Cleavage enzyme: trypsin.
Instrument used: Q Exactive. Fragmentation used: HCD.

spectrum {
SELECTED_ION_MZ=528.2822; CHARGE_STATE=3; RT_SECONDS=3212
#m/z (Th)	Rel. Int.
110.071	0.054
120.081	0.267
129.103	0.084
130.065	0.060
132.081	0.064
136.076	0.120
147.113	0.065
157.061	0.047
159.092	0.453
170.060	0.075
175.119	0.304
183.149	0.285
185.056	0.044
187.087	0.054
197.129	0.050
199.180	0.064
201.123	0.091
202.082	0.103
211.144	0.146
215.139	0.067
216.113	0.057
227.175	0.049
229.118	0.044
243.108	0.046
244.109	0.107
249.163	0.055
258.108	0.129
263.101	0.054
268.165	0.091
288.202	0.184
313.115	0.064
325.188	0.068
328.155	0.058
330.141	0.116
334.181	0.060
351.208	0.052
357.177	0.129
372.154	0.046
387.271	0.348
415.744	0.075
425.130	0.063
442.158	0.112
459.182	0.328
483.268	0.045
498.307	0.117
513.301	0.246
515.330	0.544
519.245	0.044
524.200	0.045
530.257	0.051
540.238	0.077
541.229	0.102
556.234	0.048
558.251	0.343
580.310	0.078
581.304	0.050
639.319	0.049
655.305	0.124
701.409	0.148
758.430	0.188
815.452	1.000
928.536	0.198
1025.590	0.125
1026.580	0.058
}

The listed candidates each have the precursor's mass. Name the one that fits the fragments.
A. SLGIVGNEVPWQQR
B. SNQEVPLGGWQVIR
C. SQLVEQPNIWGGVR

Candidate B, SNQEVPLGGWQVIR.

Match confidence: 99%
Fragment annotation:
| m/z | ion |
|---|---|
| 159.092 | immonium W |
| 175.119 | y1+ |
| 183.149 | internal-PL-CO |
| 185.056 | b2-NH3+ |
| 197.129 | internal-VP |
| 201.123 | internal-EV-CO |
| 202.082 | b2+ |
| 211.144 | internal-PL |
| 216.113 | internal-GW-CO |
| 229.118 | internal-EV |
| 243.108 | internal-NQ |
| 244.109 | internal-GW |
| 258.108 | internal-QE |
| 268.165 | internal-PLG |
| 288.202 | y2+ |
| 313.115 | b3-NH3+ |
| 325.188 | internal-PLGG |
| 330.141 | b3+ |
| 351.208 | y5++ |
| 357.177 | internal-QEV |
| 372.154 | internal-NQE |
| 387.271 | y3+ |
| 442.158 | b4-NH3+ |
| 459.182 | b4+ |
| 498.307 | y4-NH3+ |
| 513.301 | y9++ |
| 515.330 | y4+ |
| 530.257 | a5+ |
| 540.238 | b5-H2O+ |
| 541.229 | b5-NH3+ |
| 558.251 | b5+ |
| 655.305 | b6+ |
| 701.409 | y5+ |
| 758.430 | y6+ |
| 815.452 | y7+ |
| 928.536 | y8+ |
| 1025.590 | y9+ |